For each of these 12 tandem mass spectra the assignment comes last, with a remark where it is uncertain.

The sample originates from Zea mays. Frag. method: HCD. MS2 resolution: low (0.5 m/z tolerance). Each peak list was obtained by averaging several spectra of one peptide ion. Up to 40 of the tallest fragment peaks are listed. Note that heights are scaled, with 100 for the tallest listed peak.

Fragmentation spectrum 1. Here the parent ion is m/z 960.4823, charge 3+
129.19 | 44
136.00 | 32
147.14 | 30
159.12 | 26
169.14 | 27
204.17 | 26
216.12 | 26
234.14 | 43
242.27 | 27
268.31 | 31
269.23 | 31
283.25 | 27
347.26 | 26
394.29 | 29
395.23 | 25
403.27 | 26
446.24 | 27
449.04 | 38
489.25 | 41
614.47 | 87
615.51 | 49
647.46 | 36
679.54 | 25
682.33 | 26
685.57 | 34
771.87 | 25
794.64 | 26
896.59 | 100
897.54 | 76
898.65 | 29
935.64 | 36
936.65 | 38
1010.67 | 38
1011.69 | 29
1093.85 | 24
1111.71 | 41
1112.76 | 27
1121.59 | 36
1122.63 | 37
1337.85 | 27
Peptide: LQLN[Deamidated]HDTLWTGGPGNYTNPNAPAVLSK
Certainty: 0.80
Also possible: LQ[Deamidated]LNHDTLWTGGPGNYTNPNAPAVLSK, probability 0.10
Ions assigned for the first candidate:
129.19 | 44 (y1-H2O)
136.00 | 32 (imm Y)
147.14 | 30 (y1)
159.12 | 26 (imm W)
169.14 | 27 (n/a)
204.17 | 26 (n/a)
216.12 | 26 (y2-H2O)
234.14 | 43 (y2)
242.27 | 27 (b2)
268.31 | 31 (n/a)
269.23 | 31 (n/a)
283.25 | 27 (n/a)
347.26 | 26 (y3)
394.29 | 29 (n/a)
395.23 | 25 (n/a)
403.27 | 26 (n/a)
446.24 | 27 (y4)
449.04 | 38 (y9++)
489.25 | 41 (n/a)
614.47 | 87 (y6)
615.51 | 49 (n/a)
647.46 | 36 (n/a)
679.54 | 25 (n/a)
682.33 | 26 (n/a)
685.57 | 34 (y7)
771.87 | 25 (y15++)
794.64 | 26 (b15-H2O++)
896.59 | 100 (y9)
897.54 | 76 (n/a)
898.65 | 29 (n/a)
935.64 | 36 (b17++)
936.65 | 38 (b8)
1010.67 | 38 (y10)
1011.69 | 29 (y10 isotope)
1093.85 | 24 (n/a)
1111.71 | 41 (y11)
1112.76 | 27 (y11 isotope)
1121.59 | 36 (n/a)
1122.63 | 37 (b9)
1337.85 | 27 (b12)

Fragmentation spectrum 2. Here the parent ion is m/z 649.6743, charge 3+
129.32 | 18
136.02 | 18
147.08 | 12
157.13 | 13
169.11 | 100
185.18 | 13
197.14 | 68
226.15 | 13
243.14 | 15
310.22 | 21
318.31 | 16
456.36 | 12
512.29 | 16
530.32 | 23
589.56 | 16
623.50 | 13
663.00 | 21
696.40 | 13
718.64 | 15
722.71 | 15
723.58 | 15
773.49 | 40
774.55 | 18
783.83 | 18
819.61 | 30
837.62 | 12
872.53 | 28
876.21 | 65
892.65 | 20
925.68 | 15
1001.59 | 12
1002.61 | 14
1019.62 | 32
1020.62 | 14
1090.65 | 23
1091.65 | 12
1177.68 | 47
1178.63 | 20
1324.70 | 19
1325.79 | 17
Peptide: PVLANQFSAFVSRPN[Deamidated]GNK
Certainty: 0.95
Monoisotopic mass: 1946.0010 Da; Cleavages seen: 13 of 17
Ions assigned:
129.32 | 18 (n/a)
136.02 | 18 (n/a)
147.08 | 12 (y1)
157.13 | 13 (n/a)
169.11 | 100 (a2)
185.18 | 13 (n/a)
197.14 | 68 (b2)
226.15 | 13 (n/a)
243.14 | 15 (y2-H2O)
310.22 | 21 (b3)
318.31 | 16 (y3)
456.36 | 12 (n/a)
512.29 | 16 (y5-H2O)
530.32 | 23 (y5)
589.56 | 16 (y11++)
623.50 | 13 (b6)
663.00 | 21 (y12++)
696.40 | 13 (n/a)
718.64 | 15 (n/a)
722.71 | 15 (n/a)
723.58 | 15 (n/a)
773.49 | 40 (y7)
774.55 | 18 (y7 isotope)
783.83 | 18 (y14++)
819.61 | 30 (y15++)
837.62 | 12 (n/a)
872.53 | 28 (y8)
876.21 | 65 (y16++)
892.65 | 20 (n/a)
925.68 | 15 (y17++)
1001.59 | 12 (y9-H2O)
1002.61 | 14 (y9-NH3)
1019.62 | 32 (y9)
1020.62 | 14 (y9 isotope)
1090.65 | 23 (y10)
1091.65 | 12 (y10 isotope)
1177.68 | 47 (y11)
1178.63 | 20 (y11 isotope)
1324.70 | 19 (y12)
1325.79 | 17 (y12 isotope)

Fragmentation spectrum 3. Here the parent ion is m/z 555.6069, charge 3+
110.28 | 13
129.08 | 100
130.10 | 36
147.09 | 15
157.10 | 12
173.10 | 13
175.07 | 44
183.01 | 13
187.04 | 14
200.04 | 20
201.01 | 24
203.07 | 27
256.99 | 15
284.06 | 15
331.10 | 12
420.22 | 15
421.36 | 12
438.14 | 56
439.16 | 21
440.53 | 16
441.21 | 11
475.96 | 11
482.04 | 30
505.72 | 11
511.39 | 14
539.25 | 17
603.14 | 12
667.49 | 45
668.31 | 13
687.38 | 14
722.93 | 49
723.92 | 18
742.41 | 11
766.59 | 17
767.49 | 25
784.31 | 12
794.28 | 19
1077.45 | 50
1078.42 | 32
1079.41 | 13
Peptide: MAQ[Deamidated]GAKPGEGGELPGHK
Certainty: 0.99
Monoisotopic mass: 1663.7988 Da; Cleavages seen: 10 of 16
Ions assigned:
110.28 | 13 (n/a)
129.08 | 100 (y1-H2O)
130.10 | 36 (n/a)
147.09 | 15 (y1)
157.10 | 12 (n/a)
173.10 | 13 (n/a)
175.07 | 44 (a2)
183.01 | 13 (n/a)
187.04 | 14 (n/a)
200.04 | 20 (n/a)
201.01 | 24 (n/a)
203.07 | 27 (b2)
256.99 | 15 (n/a)
284.06 | 15 (y2)
331.10 | 12 (n/a)
420.22 | 15 (y4-H2O or y13-H2O+++)
421.36 | 12 (n/a)
438.14 | 56 (y4)
439.16 | 21 (y4 isotope)
440.53 | 16 (n/a)
441.21 | 11 (n/a)
475.96 | 11 (n/a)
482.04 | 30 (n/a)
505.72 | 11 (n/a)
511.39 | 14 (n/a)
539.25 | 17 (y11++)
603.14 | 12 (y12++)
667.49 | 45 (y14++)
668.31 | 13 (n/a)
687.38 | 14 (n/a)
722.93 | 49 (y15-H2O++)
723.92 | 18 (n/a)
742.41 | 11 (b8)
766.59 | 17 (n/a)
767.49 | 25 (y16++)
784.31 | 12 (n/a)
794.28 | 19 (y8)
1077.45 | 50 (y11)
1078.42 | 32 (y11 isotope)
1079.41 | 13 (n/a)

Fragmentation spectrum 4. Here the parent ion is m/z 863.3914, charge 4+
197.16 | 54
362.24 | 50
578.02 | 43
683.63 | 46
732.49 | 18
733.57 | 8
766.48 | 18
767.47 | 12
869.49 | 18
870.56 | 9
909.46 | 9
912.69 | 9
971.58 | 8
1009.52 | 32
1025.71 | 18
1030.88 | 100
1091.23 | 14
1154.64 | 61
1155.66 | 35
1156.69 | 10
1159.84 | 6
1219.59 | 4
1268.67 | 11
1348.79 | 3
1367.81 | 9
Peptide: M[Oxidation]LTPSGPM[Oxidation]GQTHWGDAASNNPNPSTHSADAQLK
Certainty: 0.85
Monoisotopic mass: 3449.5365 Da; Cleavages seen: 8 of 32
Ions assigned:
197.16 | 54 (n/a)
362.24 | 50 (b3)
578.02 | 43 (y11++)
683.63 | 46 (y13++)
732.49 | 18 (y7)
733.57 | 8 (y7 isotope)
766.48 | 18 (n/a)
767.47 | 12 (n/a)
869.49 | 18 (y8)
870.56 | 9 (y8 isotope)
909.46 | 9 (n/a)
912.69 | 9 (n/a)
971.58 | 8 (n/a)
1009.52 | 32 (n/a)
1025.71 | 18 (n/a)
1030.88 | 100 (y30+++)
1091.23 | 14 (y21++)
1154.64 | 61 (y11)
1155.66 | 35 (y11 isotope)
1156.69 | 10 (n/a)
1159.84 | 6 (y22++)
1219.59 | 4 (n/a)
1268.67 | 11 (y12)
1348.79 | 3 (y13-NH3)
1367.81 | 9 (n/a)

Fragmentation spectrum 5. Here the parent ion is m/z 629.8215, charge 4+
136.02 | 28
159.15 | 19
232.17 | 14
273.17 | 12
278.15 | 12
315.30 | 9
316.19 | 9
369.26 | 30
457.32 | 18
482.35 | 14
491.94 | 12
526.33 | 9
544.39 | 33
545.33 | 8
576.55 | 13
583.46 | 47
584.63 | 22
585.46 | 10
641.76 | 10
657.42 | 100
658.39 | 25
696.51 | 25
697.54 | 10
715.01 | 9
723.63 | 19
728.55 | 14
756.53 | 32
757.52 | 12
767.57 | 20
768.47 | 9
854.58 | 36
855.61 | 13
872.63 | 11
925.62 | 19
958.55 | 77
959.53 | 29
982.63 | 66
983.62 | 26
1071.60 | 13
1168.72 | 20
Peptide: NRADSLVSDIYNWGASAITIHGR
Certainty: 0.99
Monoisotopic mass: 2515.2568 Da; Cleavages seen: 17 of 22
Ions assigned:
136.02 | 28 (n/a)
159.15 | 19 (imm W)
232.17 | 14 (y2)
273.17 | 12 (n/a)
278.15 | 12 (n/a)
315.30 | 9 (n/a)
316.19 | 9 (n/a)
369.26 | 30 (y3)
457.32 | 18 (b4)
482.35 | 14 (y4)
491.94 | 12 (y10++)
526.33 | 9 (b5-H2O)
544.39 | 33 (b5)
545.33 | 8 (b5 isotope)
576.55 | 13 (n/a)
583.46 | 47 (y5)
584.63 | 22 (y5 isotope)
585.46 | 10 (n/a)
641.76 | 10 (y12++)
657.42 | 100 (b6)
658.39 | 25 (b6 isotope)
696.51 | 25 (y6)
697.54 | 10 (y6 isotope)
715.01 | 9 (n/a)
723.63 | 19 (y13++)
728.55 | 14 (n/a)
756.53 | 32 (b7)
757.52 | 12 (b7 isotope)
767.57 | 20 (y7)
768.47 | 9 (y7 isotope)
854.58 | 36 (y8)
855.61 | 13 (y8 isotope)
872.63 | 11 (n/a)
925.62 | 19 (y9)
958.55 | 77 (b9)
959.53 | 29 (b9 isotope)
982.63 | 66 (y10)
983.62 | 26 (y10 isotope)
1071.60 | 13 (b10)
1168.72 | 20 (y11)

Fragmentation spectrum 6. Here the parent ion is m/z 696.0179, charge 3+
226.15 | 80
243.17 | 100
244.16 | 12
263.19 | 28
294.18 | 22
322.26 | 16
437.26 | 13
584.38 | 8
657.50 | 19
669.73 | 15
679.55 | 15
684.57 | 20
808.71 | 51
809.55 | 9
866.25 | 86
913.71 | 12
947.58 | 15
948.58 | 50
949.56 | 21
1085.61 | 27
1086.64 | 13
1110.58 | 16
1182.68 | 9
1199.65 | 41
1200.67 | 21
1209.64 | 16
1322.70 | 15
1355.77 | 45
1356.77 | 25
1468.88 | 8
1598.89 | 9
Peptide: NQIDFIGVNHYQTFYVK
Certainty: 0.99
Monoisotopic mass: 2085.0320 Da; Cleavages seen: 9 of 16
Ions assigned:
226.15 | 80 (b2-NH3)
243.17 | 100 (b2)
244.16 | 12 (n/a)
263.19 | 28 (n/a)
294.18 | 22 (n/a)
322.26 | 16 (n/a)
437.26 | 13 (n/a)
584.38 | 8 (n/a)
657.50 | 19 (y5)
669.73 | 15 (n/a)
679.55 | 15 (n/a)
684.57 | 20 (n/a)
808.71 | 51 (y13++)
809.55 | 9 (n/a)
866.25 | 86 (y14++)
913.71 | 12 (y15-H2O++)
947.58 | 15 (n/a)
948.58 | 50 (y7)
949.56 | 21 (y7 isotope)
1085.61 | 27 (y8)
1086.64 | 13 (y8 isotope)
1110.58 | 16 (n/a)
1182.68 | 9 (y9-NH3)
1199.65 | 41 (y9)
1200.67 | 21 (y9 isotope)
1209.64 | 16 (n/a)
1322.70 | 15 (n/a)
1355.77 | 45 (y11)
1356.77 | 25 (y11 isotope)
1468.88 | 8 (y12)
1598.89 | 9 (y13-NH3)

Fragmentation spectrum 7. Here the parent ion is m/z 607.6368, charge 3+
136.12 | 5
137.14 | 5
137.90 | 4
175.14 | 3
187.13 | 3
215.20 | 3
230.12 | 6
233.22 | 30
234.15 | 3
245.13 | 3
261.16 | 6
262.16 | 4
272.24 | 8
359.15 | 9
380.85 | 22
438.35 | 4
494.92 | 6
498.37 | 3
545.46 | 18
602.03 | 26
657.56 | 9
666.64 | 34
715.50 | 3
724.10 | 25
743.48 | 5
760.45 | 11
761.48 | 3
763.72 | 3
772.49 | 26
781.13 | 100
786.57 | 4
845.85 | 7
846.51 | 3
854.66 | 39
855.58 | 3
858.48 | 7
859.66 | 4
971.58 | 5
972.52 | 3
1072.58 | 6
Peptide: LFNDELTLDNMSRPR
Certainty: 0.99
Monoisotopic mass: 1819.8887 Da; Cleavages seen: 10 of 14
Ions assigned:
136.12 | 5 (n/a)
137.14 | 5 (n/a)
137.90 | 4 (n/a)
175.14 | 3 (y1)
187.13 | 3 (n/a)
215.20 | 3 (n/a)
230.12 | 6 (n/a)
233.22 | 30 (a2)
234.15 | 3 (n/a)
245.13 | 3 (n/a)
261.16 | 6 (b2)
262.16 | 4 (n/a)
272.24 | 8 (y2)
359.15 | 9 (n/a)
380.85 | 22 (y6++)
438.35 | 4 (y7++)
494.92 | 6 (y8++)
498.37 | 3 (y4-NH3)
545.46 | 18 (y9++)
602.03 | 26 (n/a)
657.56 | 9 (y11-H2O++)
666.64 | 34 (y11++)
715.50 | 3 (n/a)
724.10 | 25 (y12++)
743.48 | 5 (y6-NH3)
760.45 | 11 (y6)
761.48 | 3 (y6 isotope)
763.72 | 3 (n/a)
772.49 | 26 (n/a)
781.13 | 100 (y13++)
786.57 | 4 (n/a)
845.85 | 7 (n/a)
846.51 | 3 (n/a)
854.66 | 39 (y14++)
855.58 | 3 (n/a)
858.48 | 7 (y7-NH3)
859.66 | 4 (y7-NH3 isotope)
971.58 | 5 (y8-NH3)
972.52 | 3 (y8-NH3 isotope)
1072.58 | 6 (y9-NH3)

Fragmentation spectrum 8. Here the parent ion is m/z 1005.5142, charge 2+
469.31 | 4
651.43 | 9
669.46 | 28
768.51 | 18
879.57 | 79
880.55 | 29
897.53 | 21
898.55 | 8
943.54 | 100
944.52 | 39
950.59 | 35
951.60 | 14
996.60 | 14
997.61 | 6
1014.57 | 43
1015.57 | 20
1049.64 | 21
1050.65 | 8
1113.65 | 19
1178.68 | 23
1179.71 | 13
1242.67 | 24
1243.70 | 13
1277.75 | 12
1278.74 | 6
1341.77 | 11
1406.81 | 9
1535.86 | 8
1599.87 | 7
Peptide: PLSIEEVEVAPPQAM[Oxidation]EVR
Certainty: 0.90
Monoisotopic mass: 2009.0139 Da; Cleavages seen: 6 of 17
Ions assigned:
469.31 | 4 (n/a)
651.43 | 9 (b6-H2O)
669.46 | 28 (b6)
768.51 | 18 (b7)
879.57 | 79 (b8-H2O)
880.55 | 29 (b8-H2O isotope)
897.53 | 21 (b8)
898.55 | 8 (b8 isotope)
943.54 | 100 (y8)
944.52 | 39 (y8 isotope)
950.59 | 35 (n/a)
951.60 | 14 (n/a)
996.60 | 14 (n/a)
997.61 | 6 (n/a)
1014.57 | 43 (y9)
1015.57 | 20 (y9 isotope)
1049.64 | 21 (b10-H2O)
1050.65 | 8 (b10-H2O isotope)
1113.65 | 19 (y10)
1178.68 | 23 (n/a)
1179.71 | 13 (n/a)
1242.67 | 24 (y11)
1243.70 | 13 (n/a)
1277.75 | 12 (n/a)
1278.74 | 6 (n/a)
1341.77 | 11 (y12)
1406.81 | 9 (n/a)
1535.86 | 8 (n/a)
1599.87 | 7 (y14)

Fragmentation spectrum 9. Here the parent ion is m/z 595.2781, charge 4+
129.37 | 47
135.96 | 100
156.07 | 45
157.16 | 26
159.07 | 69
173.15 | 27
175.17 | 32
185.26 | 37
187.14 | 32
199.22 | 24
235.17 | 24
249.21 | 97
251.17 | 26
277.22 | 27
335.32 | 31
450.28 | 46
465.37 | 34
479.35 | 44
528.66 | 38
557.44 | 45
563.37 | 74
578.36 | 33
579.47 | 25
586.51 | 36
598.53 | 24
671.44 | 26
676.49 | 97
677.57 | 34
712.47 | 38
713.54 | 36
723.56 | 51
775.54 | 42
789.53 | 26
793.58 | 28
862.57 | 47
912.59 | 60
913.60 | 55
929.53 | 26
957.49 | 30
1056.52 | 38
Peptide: LHFHDC[Carbamidomethyl]FVGGC[Carbamidomethyl]DASVLIDSTK
Certainty: 0.99
Monoisotopic mass: 2377.0831 Da; Cleavages seen: 11 of 20
Ions assigned:
129.37 | 47 (n/a)
135.96 | 100 (n/a)
156.07 | 45 (n/a)
157.16 | 26 (n/a)
159.07 | 69 (n/a)
173.15 | 27 (n/a)
175.17 | 32 (n/a)
185.26 | 37 (n/a)
187.14 | 32 (n/a)
199.22 | 24 (n/a)
235.17 | 24 (n/a)
249.21 | 97 (n/a)
251.17 | 26 (b2)
277.22 | 27 (n/a)
335.32 | 31 (y3)
450.28 | 46 (y4)
465.37 | 34 (n/a)
479.35 | 44 (b7++)
528.66 | 38 (n/a)
557.44 | 45 (b9++)
563.37 | 74 (y5)
578.36 | 33 (n/a)
579.47 | 25 (n/a)
586.51 | 36 (n/a)
598.53 | 24 (n/a)
671.44 | 26 (n/a)
676.49 | 97 (y6)
677.57 | 34 (y6 isotope)
712.47 | 38 (n/a)
713.54 | 36 (n/a)
723.56 | 51 (b12++)
775.54 | 42 (y7)
789.53 | 26 (n/a)
793.58 | 28 (b14-H2O++)
862.57 | 47 (y8)
912.59 | 60 (n/a)
913.60 | 55 (n/a)
929.53 | 26 (a7)
957.49 | 30 (b7)
1056.52 | 38 (b8)

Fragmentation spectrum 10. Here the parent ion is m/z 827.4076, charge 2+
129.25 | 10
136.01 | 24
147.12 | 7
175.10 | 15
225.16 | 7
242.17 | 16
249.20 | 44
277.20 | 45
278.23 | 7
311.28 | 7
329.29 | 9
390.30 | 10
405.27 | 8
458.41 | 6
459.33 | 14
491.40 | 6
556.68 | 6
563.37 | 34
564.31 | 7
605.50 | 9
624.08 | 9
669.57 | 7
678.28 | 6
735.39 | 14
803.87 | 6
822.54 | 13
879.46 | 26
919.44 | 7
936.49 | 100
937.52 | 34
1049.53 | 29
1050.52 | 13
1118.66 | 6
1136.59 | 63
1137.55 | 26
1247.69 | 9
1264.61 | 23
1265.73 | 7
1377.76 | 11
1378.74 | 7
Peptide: LYLQSLGGSGDGTTER
Certainty: 0.99
Monoisotopic mass: 1652.8006 Da; Cleavages seen: 12 of 15
Ions assigned:
129.25 | 10 (n/a)
136.01 | 24 (imm Y)
147.12 | 7 (n/a)
175.10 | 15 (y1)
225.16 | 7 (n/a)
242.17 | 16 (n/a)
249.20 | 44 (a2)
277.20 | 45 (b2)
278.23 | 7 (n/a)
311.28 | 7 (n/a)
329.29 | 9 (n/a)
390.30 | 10 (b3)
405.27 | 8 (y3)
458.41 | 6 (n/a)
459.33 | 14 (n/a)
491.40 | 6 (n/a)
556.68 | 6 (n/a)
563.37 | 34 (y5)
564.31 | 7 (y5 isotope)
605.50 | 9 (b5)
624.08 | 9 (y13-H2O++)
669.57 | 7 (n/a)
678.28 | 6 (y6)
735.39 | 14 (y7)
803.87 | 6 (n/a)
822.54 | 13 (y8)
879.46 | 26 (y9)
919.44 | 7 (n/a)
936.49 | 100 (y10)
937.52 | 34 (y10 isotope)
1049.53 | 29 (y11)
1050.52 | 13 (y11 isotope)
1118.66 | 6 (y12-H2O)
1136.59 | 63 (y12)
1137.55 | 26 (y12 isotope)
1247.69 | 9 (y13-NH3)
1264.61 | 23 (y13)
1265.73 | 7 (y13 isotope)
1377.76 | 11 (y14)
1378.74 | 7 (y14 isotope)

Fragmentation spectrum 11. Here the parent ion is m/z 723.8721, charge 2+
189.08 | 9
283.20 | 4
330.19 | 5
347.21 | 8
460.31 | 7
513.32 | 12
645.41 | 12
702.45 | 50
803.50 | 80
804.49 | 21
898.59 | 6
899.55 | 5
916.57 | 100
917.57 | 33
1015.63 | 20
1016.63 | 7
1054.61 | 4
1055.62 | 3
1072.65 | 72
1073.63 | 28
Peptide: MGSVGVLTGGQGEVR
Certainty: 0.99
Monoisotopic mass: 1445.7297 Da; Cleavages seen: 8 of 14
Ions assigned:
189.08 | 9 (b2)
283.20 | 4 (n/a)
330.19 | 5 (n/a)
347.21 | 8 (a4)
460.31 | 7 (y4)
513.32 | 12 (b6-H2O)
645.41 | 12 (y6)
702.45 | 50 (y7)
803.50 | 80 (y8)
804.49 | 21 (y8 isotope)
898.59 | 6 (y9-H2O)
899.55 | 5 (n/a)
916.57 | 100 (y9)
917.57 | 33 (y9 isotope)
1015.63 | 20 (y10)
1016.63 | 7 (n/a)
1054.61 | 4 (y11-H2O)
1055.62 | 3 (n/a)
1072.65 | 72 (y11)
1073.63 | 28 (y11 isotope)

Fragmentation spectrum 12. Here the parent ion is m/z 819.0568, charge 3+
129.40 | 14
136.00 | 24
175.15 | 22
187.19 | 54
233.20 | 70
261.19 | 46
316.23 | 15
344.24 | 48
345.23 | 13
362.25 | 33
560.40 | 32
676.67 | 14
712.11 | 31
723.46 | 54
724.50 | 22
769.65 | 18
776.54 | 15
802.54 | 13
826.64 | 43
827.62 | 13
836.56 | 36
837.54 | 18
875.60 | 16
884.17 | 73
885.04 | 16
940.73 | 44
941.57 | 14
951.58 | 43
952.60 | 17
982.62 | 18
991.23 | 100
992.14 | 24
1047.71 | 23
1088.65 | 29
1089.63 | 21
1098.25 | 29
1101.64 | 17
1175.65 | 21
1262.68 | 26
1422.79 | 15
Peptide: LFTITLDNDC[Carbamidomethyl]SSHDIYSANLR
Certainty: 0.99
Monoisotopic mass: 2454.1485 Da; Cleavages seen: 16 of 20
Ions assigned:
129.40 | 14 (n/a)
136.00 | 24 (imm Y)
175.15 | 22 (y1)
187.19 | 54 (n/a)
233.20 | 70 (a2)
261.19 | 46 (b2)
316.23 | 15 (n/a)
344.24 | 48 (b3-H2O)
345.23 | 13 (n/a)
362.25 | 33 (b3)
560.40 | 32 (y5)
676.67 | 14 (n/a)
712.11 | 31 (y12++)
723.46 | 54 (y6)
724.50 | 22 (y6 isotope)
769.65 | 18 (y13++)
776.54 | 15 (a7)
802.54 | 13 (n/a)
826.64 | 43 (y14++)
827.62 | 13 (n/a)
836.56 | 36 (y7)
837.54 | 18 (y7 isotope)
875.60 | 16 (n/a)
884.17 | 73 (y15++)
885.04 | 16 (n/a)
940.73 | 44 (y16++)
941.57 | 14 (n/a)
951.58 | 43 (y8)
952.60 | 17 (y8 isotope)
982.62 | 18 (n/a)
991.23 | 100 (y17++)
992.14 | 24 (n/a)
1047.71 | 23 (y18++)
1088.65 | 29 (y9)
1089.63 | 21 (y9 isotope)
1098.25 | 29 (y19++)
1101.64 | 17 (n/a)
1175.65 | 21 (y10)
1262.68 | 26 (y11)
1422.79 | 15 (y12)